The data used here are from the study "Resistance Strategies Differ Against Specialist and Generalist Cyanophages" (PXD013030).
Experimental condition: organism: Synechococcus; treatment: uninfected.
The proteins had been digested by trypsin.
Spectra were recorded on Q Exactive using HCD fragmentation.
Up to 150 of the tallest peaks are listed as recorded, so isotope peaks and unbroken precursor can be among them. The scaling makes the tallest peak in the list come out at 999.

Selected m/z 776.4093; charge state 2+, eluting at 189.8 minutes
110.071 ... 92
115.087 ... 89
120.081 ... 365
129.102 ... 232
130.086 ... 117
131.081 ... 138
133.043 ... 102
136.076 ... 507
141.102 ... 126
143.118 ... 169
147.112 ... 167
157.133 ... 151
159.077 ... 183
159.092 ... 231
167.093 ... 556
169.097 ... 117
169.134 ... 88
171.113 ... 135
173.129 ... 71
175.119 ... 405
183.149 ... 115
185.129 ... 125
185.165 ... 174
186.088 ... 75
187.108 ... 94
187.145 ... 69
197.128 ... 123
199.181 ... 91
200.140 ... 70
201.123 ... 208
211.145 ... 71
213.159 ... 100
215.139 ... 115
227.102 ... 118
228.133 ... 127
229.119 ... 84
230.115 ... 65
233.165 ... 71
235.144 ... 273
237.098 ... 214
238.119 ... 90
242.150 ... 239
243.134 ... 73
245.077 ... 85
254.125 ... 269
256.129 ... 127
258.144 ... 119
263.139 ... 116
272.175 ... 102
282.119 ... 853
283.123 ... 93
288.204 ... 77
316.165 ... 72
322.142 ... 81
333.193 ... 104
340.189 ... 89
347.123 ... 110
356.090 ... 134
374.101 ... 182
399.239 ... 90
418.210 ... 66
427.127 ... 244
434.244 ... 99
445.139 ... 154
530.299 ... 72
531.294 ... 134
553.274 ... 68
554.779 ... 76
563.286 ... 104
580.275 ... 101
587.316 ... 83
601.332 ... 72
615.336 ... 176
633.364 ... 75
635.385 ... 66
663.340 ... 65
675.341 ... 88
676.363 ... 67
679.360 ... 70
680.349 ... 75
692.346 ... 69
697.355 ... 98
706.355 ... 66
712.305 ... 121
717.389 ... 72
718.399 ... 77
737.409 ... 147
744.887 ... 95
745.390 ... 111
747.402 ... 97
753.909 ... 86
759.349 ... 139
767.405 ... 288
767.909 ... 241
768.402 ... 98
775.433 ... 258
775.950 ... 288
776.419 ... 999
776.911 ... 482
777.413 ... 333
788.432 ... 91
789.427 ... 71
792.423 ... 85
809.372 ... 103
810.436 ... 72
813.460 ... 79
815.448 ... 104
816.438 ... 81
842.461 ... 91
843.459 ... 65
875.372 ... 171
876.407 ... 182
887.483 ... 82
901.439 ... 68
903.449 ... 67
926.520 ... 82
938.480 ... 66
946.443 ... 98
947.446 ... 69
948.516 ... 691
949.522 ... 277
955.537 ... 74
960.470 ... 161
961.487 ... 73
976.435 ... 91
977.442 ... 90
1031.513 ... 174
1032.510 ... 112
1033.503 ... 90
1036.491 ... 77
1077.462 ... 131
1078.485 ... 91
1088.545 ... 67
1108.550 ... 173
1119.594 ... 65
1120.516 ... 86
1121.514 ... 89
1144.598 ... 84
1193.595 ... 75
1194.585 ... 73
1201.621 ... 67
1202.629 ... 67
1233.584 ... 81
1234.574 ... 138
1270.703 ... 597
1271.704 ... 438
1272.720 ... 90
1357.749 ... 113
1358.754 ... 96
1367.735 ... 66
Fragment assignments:
b2	282.119
y11	1270.703
a1	167.093
y11 M+1	1271.704
precursor-H2O++	767.405
a2	254.125
precursor-H2O++ M+1	767.909
y1-H2O	129.102
imm. W	159.092
y1	147.112
y1-NH3	130.086
y12	1357.749
y2	333.193
y4	563.286
y3	434.244
y6	747.402
y12 M+1	1358.754
b2 M+1	283.123
imm. H	110.071
y7-H2O	842.461
internal-PEL	340.189
y2-NH3	316.165
y12++	679.360
b6	692.346
b11-H2O M+1	1202.629
y5	676.363
b11-H2O	1201.621
y7-H2O M+1	843.459
Top hit: [Carbamidomethyl]-HSPELAIALETWK
Certainty: 65%
Lower-ranked matches: H[Carbamidomethyl]SPELAIALETWK, 25%
The doubt is over which residue is modified.
Observed mass: 1550.804 Da